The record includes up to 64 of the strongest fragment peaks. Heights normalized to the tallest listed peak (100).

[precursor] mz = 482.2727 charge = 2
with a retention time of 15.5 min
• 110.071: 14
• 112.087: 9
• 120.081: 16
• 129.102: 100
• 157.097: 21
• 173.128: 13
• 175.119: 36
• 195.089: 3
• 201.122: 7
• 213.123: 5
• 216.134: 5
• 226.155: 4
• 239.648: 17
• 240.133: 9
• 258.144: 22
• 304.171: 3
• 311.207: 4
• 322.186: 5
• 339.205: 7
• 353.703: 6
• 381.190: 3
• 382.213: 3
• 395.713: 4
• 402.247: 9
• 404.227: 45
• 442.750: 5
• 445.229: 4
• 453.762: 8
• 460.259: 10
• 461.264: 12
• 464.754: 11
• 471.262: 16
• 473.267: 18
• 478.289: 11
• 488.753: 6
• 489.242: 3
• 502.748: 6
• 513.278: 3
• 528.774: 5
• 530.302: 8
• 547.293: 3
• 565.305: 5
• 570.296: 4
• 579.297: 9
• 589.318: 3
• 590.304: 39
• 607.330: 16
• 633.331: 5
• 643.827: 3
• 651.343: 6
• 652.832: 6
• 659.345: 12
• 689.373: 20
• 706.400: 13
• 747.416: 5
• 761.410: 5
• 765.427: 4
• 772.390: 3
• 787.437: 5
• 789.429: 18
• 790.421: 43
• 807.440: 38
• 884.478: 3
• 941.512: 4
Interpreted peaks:
* 175.119 = y1 +R
* 478.289 = y3 +FR
* 607.330 = y4 +E
* 304.171 = y4 2+
* 706.400 = y5 +V
* 353.703 = y5 2+
* 807.440 = y6 +T
* 404.227 = y6 2+
* 453.762 = y7 2+ +V
* 157.097 = b2 +GV
* 258.144 = b3 +T
* 789.429 = b7
* 461.264 = y3-NH3
* 589.318 = y4-H2O
* 590.304 = y4-NH3
* 689.373 = y5-NH3
* 790.421 = y6-NH3
* 395.713 = y6-NH3 2+
* 240.133 = b3-H2O
* 339.205 = b4-H2O
* 129.102 = a2
* 473.267 = parent-H2O 2+
* 173.128 = int(VT-CO)
* 201.122 = int(VT)
* 112.087 = Imm-R-NH3
* 120.081 = Imm-F
Suggested sequence: GVTVEFRR - secure, 99%
Molecular formula: C42H70N14O12 | Theoretical neutral mass: 962.5298 Da | Error: +1.1 ppm | Intensity explained: 70% | Bonds covered: 6 of 7 | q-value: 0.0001 | From protein: Peptidase M20 (Amuc_1759, B2UMM1) | Location: 361-368 | Measured neutral mass: 962.531 Da | Stretches of unproven order: F6-R7
Probable second peptide in the scan: SKTGDAHLGHVFTDGPKEQGGLR (5+, m/z 482.25): b2 216.134, y4 402.247, y5 530.302, y6 659.345, y7 787.437, y9 941.512

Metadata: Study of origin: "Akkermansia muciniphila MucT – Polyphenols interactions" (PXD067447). Organism(s): Akkermansia muciniphila ATCC BAA-835. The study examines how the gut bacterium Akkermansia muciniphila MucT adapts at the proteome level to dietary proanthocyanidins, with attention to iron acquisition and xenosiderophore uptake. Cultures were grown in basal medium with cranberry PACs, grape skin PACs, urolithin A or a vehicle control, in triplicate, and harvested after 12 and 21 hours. Sample details: strain: MucT (ATCC BAA-835); material: cells; medium: basal medium; treatment: vehicle control; time: 21 h. Digested with trypsin. Mass spectrometer Orbitrap Exploris 480, fragmentation HCD.